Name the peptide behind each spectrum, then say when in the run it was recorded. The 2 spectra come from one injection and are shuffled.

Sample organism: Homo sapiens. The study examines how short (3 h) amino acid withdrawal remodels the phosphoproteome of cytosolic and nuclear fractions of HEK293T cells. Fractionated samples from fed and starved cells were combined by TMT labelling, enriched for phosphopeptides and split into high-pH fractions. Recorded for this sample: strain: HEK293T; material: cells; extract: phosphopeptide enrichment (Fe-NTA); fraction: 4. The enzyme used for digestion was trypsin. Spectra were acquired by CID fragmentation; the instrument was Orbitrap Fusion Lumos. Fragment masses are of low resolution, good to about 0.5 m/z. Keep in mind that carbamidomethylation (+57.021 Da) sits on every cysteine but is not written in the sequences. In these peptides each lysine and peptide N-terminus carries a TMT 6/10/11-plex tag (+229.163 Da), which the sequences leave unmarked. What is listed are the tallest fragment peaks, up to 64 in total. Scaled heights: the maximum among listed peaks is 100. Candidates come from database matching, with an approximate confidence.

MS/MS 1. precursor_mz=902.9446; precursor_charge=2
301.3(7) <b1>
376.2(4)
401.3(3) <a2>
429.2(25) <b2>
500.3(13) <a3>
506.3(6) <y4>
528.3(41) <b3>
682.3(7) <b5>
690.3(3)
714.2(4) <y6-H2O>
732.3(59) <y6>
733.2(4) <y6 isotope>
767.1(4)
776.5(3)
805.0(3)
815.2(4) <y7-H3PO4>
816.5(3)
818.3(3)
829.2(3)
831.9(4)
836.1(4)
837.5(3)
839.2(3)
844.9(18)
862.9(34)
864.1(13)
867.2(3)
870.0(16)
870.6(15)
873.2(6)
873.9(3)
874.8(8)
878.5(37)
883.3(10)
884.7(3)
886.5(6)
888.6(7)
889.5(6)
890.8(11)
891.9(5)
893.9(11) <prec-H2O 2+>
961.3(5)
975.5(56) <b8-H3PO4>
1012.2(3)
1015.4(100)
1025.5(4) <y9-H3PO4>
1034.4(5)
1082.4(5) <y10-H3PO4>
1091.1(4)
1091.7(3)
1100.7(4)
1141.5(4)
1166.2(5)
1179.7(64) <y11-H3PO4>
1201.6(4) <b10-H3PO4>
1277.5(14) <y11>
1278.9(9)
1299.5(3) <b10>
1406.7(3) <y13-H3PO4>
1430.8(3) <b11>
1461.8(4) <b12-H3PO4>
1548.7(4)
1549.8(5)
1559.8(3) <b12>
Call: AQVPGPLT[Phospho]PEMEAR
Confidence: 0.99
Recorded at 61.9 min

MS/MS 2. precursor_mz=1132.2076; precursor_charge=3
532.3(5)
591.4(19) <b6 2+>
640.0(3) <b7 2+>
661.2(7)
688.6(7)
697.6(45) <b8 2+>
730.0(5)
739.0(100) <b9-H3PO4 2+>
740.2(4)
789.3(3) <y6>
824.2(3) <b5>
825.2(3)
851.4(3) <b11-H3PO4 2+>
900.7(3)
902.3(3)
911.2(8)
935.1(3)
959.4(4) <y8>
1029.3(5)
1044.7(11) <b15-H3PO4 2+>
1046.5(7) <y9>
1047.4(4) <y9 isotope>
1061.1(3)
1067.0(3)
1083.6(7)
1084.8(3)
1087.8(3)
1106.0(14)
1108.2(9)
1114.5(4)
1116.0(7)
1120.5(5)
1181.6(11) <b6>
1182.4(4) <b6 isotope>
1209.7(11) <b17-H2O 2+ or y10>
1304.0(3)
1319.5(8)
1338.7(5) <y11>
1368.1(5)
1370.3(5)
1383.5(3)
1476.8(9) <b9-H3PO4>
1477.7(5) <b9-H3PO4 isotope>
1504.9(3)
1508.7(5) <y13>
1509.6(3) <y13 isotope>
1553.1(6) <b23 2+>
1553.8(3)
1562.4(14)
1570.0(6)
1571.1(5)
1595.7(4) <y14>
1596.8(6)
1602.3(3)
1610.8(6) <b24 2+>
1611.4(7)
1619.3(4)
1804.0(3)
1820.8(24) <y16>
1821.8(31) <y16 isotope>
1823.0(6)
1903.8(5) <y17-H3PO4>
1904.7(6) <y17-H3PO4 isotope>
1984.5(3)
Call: SQSEYKPDT[Phospho]PQSGLEYSGIQELEDR
Confidence: 0.98
Recorded at 80.2 min